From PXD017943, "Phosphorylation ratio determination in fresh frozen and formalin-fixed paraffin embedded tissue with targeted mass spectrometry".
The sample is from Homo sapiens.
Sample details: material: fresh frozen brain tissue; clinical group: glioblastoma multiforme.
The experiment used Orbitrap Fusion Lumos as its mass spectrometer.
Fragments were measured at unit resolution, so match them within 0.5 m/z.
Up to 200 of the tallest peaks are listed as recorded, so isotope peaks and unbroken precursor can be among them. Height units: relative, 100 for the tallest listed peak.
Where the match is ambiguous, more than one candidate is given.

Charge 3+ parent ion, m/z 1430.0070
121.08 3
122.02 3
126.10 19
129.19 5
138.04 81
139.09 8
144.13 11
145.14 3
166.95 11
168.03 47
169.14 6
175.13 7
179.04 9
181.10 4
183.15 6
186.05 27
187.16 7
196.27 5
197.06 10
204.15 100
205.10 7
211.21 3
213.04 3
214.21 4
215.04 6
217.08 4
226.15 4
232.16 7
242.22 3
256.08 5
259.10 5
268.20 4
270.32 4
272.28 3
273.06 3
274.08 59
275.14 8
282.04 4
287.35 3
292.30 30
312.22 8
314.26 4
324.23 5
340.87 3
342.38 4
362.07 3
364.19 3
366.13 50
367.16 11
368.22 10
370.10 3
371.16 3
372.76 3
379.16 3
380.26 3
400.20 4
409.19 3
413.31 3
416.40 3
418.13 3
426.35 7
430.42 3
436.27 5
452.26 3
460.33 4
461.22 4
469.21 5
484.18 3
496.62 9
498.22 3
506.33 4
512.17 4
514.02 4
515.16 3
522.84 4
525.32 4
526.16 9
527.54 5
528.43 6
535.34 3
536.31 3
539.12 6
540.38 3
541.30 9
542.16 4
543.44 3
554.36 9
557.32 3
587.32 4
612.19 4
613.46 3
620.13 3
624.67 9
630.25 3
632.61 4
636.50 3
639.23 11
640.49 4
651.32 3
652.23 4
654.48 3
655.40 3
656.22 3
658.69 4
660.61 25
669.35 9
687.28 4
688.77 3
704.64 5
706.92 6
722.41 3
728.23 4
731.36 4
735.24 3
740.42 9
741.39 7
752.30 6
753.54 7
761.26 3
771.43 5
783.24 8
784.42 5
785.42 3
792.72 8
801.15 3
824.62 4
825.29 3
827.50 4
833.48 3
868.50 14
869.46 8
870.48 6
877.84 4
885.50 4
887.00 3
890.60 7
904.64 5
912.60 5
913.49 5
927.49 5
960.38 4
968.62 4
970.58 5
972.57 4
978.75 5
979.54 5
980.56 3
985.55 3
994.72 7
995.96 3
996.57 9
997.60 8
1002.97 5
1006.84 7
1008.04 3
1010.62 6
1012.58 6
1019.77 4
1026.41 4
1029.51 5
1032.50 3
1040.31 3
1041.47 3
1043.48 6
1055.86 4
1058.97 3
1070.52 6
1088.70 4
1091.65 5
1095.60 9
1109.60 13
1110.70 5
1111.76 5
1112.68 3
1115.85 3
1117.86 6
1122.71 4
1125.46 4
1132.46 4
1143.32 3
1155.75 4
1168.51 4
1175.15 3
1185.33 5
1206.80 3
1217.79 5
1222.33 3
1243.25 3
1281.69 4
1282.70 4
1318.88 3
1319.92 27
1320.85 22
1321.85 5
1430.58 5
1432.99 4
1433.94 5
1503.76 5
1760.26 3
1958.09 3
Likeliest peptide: not identified